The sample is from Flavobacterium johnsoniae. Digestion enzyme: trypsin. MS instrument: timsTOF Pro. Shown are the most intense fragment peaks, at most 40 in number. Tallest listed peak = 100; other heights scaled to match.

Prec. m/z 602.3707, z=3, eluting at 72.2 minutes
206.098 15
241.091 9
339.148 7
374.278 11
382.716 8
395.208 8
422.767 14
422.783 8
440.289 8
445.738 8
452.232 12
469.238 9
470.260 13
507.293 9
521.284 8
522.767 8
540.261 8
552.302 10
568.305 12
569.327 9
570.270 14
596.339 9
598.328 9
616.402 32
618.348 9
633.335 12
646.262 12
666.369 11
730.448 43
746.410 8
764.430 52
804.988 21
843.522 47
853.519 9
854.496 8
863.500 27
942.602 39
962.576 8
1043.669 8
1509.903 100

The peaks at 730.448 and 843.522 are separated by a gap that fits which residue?
The residue matching the gap of 113.074 is leucine or isoleucine (L/I), residue mass 113.084.

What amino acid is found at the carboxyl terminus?
K (lysine).

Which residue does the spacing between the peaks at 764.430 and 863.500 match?
Delta = 99.070; match: valine (V) (residue mass 99.068).

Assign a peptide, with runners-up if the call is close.
VPVPNGSLVVLNLEVKK (0.99)

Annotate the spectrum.
1509.903 [y14] | 764.430 [b8] | 843.522 [y7] | 730.448 [y6] | 942.602 [y8] | 616.402 [y5] | 863.500 [b9] | 804.988 [y15^2] | 470.260 [internal LNLE] | 633.335 [b7-H2O] | 374.278 [y3] | 469.238 [internal PNGSL] | 507.293 [b5] | 853.519 [y16^2] | 962.576 [b10] | 440.289 [internal VLNL] | 746.410 [b8-H2O]

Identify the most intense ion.
The identity of the m/z 1509.903 peak is y14: the last 14 residues (PNGSLVVLNLEVKK), charge 1+.